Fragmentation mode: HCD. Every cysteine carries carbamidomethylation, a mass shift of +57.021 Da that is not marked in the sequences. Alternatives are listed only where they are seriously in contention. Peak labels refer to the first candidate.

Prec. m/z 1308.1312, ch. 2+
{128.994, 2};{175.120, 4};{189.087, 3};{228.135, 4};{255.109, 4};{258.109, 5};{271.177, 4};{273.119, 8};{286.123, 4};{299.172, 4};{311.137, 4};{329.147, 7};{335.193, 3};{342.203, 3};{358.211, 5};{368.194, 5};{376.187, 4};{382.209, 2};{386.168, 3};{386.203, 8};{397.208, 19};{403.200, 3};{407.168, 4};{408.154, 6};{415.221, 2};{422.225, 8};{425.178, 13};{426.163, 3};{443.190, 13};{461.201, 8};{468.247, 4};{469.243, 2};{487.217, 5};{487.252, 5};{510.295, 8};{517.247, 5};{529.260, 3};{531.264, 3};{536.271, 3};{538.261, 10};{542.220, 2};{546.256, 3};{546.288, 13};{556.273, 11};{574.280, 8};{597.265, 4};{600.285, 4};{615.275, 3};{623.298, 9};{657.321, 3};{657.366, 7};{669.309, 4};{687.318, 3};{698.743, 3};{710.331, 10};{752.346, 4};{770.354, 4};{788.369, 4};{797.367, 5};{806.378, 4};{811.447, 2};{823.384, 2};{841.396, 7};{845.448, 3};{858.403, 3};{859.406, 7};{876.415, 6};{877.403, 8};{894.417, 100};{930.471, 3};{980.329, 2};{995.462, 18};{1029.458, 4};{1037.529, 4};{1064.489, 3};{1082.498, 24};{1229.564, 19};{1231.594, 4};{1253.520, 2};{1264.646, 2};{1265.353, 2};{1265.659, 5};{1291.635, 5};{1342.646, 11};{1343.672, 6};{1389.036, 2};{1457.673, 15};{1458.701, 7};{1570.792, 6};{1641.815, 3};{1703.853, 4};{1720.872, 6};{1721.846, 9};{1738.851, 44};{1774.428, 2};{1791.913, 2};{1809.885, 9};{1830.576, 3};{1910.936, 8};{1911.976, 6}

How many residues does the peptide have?
The peptide is 27 residues long.

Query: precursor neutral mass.
By the relation M = (m/z − 1.00728) × 2, M is 2614.248 Da.

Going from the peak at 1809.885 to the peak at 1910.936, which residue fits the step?
The gap amounts to 101.051; the matching residue is threonine (T) at residue mass 101.048.

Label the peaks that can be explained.
189.087 is b2; 228.135 is int GGI; 258.109 is b3-H2O; 273.119 is int SAGG; 299.172 is int AGGI; 329.147 is b4-H2O; 335.193 is y3; 342.203 is int IDI; 376.187 is int DIF; 386.168 is b5-H2O; 397.208 is int PAID; 403.200 is int GIMT; 422.225 is y4; 443.190 is b6-H2O; 461.201 is b6; 510.295 is int PAIDI; 536.271 is y5; 546.288 is a7; 556.273 is b7-H2O; 574.280 is b7; 623.298 is y6; 657.366 is int PAIDIF; 687.318 is b8-H2O; 710.331 is y7; 788.369 is b9-H2O; 797.367 is y8; 806.378 is b9; 859.406 is b10-H2O; 876.415 is y9-H2O; 877.403 is b10; 894.417 is y9; 995.462 is y10; 1064.489 is y11-H2O; 1082.498 is y11; 1229.564 is y12; 1342.646 is y13; 1457.673 is y14; 1641.815 is y16; 1703.853 is b18-H2O; 1721.846 is b18; 1738.851 is y17; 1809.885 is y18; 1910.936 is y19

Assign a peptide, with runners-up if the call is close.
STSAGGIMTAPAIDIFSTPSSSNSTSK
Match probability: 99%
Also possible: none in contention

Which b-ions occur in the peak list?
b2, b6, b7, b9, b10 and b18.

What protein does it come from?
Phosphatidylinositol-binding clathrin assembly protein (PICALM, Q13492), residues 362 to 388.

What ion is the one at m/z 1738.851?
m/z 1738.851 = y17; the last 17 residues (PAIDIFSTPSSSNSTSK), charge 1+.

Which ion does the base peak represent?
Assignment for m/z 894.417: y9, i.e. the last 9 residues (PSSSNSTSK), charge 1+.